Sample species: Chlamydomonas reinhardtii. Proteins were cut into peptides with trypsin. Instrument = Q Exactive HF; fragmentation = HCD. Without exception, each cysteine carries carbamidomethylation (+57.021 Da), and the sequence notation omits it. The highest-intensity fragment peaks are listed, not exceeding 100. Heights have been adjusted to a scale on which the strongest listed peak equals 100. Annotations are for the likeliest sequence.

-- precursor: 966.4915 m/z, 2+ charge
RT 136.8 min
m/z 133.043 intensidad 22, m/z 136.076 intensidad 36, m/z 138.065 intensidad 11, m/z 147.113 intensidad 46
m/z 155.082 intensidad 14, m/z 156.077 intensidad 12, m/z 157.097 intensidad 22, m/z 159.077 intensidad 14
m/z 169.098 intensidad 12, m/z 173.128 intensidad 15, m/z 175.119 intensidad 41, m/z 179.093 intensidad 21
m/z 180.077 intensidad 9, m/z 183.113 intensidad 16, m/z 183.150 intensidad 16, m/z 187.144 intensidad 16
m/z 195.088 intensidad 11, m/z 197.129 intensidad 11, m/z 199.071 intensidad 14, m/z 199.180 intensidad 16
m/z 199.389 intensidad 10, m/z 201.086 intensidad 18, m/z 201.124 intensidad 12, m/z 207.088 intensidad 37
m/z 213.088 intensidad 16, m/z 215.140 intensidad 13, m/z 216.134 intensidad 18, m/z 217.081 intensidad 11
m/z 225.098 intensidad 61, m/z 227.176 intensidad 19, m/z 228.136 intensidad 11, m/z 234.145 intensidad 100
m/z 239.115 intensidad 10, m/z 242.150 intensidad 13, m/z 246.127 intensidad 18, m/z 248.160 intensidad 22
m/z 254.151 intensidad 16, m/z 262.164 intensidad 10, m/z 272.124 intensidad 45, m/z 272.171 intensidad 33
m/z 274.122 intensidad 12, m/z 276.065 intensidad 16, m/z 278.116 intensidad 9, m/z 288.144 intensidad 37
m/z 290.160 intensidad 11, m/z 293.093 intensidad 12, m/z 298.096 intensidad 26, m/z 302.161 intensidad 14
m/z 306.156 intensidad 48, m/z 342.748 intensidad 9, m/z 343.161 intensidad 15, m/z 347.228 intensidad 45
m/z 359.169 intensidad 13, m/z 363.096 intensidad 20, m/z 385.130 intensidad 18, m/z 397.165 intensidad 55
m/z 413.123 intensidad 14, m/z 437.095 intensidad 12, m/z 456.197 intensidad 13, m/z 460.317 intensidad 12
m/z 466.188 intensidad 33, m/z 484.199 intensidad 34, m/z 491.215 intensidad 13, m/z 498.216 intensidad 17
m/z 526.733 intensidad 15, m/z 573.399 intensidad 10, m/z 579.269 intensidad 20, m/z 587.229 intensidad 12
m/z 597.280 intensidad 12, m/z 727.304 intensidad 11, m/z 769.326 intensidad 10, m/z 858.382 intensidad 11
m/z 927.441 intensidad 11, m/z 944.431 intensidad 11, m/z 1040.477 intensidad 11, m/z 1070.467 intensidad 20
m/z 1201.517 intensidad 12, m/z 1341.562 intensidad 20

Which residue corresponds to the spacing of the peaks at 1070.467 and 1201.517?
Gap: 131.050 | Match: methionine (M) | Residue mass: 131.040

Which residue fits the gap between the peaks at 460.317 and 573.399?
A difference of 113.082 is observed; it matches leucine or isoleucine (L/I), residue mass 113.084.

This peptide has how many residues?
Residue count: 20.

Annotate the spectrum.
* 147.113 = y1
* 234.145 = y2
* 347.228 = y3
* 460.317 = y4
* 573.399 = y5
* 397.165 = b3
* 484.199 = b4
* 597.280 = b5
* 1070.467 = b12
* 1201.517 = b13
* 216.134 = y2-H2O
* 466.188 = b4-H2O
* 579.269 = b5-H2O
* 498.216 = b11-H2O++
* 526.733 = b12-H2O++
* 1341.562 = b15-H2O
* 228.136 = int. LGG
* 385.130 = int. CHS
* 133.043 = Imm-C(cam)

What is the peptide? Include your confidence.
VCHSLGGGTGSGMGTLLISK [firm]

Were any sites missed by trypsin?
Count: 0.

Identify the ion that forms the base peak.
m/z 234.145 is y2: the last 2 residues (SK), charge 1+.

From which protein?
Tubulin beta-1/beta-2 chain (TUBB1, P04690), residues 135 to 154.